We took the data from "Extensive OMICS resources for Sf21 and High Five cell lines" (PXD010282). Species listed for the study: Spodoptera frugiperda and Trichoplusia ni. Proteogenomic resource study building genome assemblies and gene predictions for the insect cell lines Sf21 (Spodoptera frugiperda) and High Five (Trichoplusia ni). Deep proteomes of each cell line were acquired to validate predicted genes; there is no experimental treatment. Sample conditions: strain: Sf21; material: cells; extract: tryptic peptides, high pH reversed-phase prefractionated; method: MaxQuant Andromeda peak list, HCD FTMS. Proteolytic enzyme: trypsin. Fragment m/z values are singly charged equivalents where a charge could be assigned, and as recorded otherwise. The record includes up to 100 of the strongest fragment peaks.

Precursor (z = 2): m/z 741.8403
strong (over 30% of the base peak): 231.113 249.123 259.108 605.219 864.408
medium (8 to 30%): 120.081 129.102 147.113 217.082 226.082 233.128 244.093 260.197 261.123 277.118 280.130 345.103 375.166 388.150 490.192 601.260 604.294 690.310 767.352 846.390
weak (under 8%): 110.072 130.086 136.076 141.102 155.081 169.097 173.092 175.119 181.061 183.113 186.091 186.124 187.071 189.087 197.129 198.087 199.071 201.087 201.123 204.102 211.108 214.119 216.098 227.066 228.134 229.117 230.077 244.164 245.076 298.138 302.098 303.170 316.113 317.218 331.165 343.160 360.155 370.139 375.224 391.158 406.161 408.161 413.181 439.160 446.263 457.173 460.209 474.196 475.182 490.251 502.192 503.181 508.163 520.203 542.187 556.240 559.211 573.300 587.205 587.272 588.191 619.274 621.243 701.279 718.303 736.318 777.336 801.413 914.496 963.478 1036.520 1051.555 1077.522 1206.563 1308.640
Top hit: EFENVPYNDDIK - very strong
Mods: none
Precursor mass error: -0.9 ppm
Organism: Spodoptera frugiperda
Observed mass: 1481.666 Da
Residues whose order the peaks leave open: E1-F2
Peak identities: 147.113 [y1] | 260.197 [y2] | 375.224 [y3] | 490.251 [y4] | 604.294 [y5] | 767.352 [y6] | 864.408 [y7] | 963.478 [y8] | 1077.522 [y9] | 1206.563 [y10] | 277.118 [b2] | 406.161 [b3] | 520.203 [b4] | 619.274 [b5] | 129.102 [y1-H2O] | 130.086 [y1-NH3] | 587.272 [y5-NH3] | 259.108 [b2-H2O] | 388.150 [b3-H2O] | 502.192 [b4-H2O] | 503.181 [b4-NH3] | 601.260 [b5-H2O] | 249.123 [a2] | 186.124 [int(NV-CO)] | 197.129 [int(VP)] | 201.123 [int(DI-CO)] | 214.119 [int(NV)] | 216.098 [int(EN-CO)] | 226.082 [int(EN-H2O)] | 229.117 [int(DI)] | 230.077 [int(ND)] | 233.128 [int(PY-CO)] | 244.093 [int(EN)] | 261.123 [int(PY)] | 343.160 [int(ENV)] | 345.103 [int(NDD)] | 375.166 [int(PYN)] | 391.158 [int(FEN)] | 490.192 [int(PYND)] | 508.163 [int(YNDD)] | 605.219 [int(PYNDD)] | 718.303 [int(PYNDDI)] | 120.081 [immonium F] | 136.076 [immonium Y]